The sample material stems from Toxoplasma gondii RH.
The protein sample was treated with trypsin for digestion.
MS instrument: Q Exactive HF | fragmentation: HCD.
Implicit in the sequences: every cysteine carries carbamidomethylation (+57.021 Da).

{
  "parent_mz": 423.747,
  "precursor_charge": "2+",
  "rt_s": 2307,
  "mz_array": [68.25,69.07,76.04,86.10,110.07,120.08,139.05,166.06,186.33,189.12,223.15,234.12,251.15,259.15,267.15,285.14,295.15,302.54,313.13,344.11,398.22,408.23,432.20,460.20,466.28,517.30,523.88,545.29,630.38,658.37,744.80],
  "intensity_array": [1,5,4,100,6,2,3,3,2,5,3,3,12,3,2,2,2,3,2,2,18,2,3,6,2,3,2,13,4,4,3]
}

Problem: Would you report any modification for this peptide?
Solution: No.

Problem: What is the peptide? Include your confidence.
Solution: LHFFLIG, highly likely

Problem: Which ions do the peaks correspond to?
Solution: 86.10 immonium L/I, 398.22 b(3), 545.29 b(4), 251.15 b(2), 110.07 immonium H, 189.12 y(2), 630.38 a(5), 658.37 b(5), 76.04 y(1), 432.20 int. HFF, 517.30 a(4), 223.15 a(2), 285.14 int. HF, 120.08 immonium F, 267.15 int. FF-CO, 295.15 int. FF, 408.23 int. FFL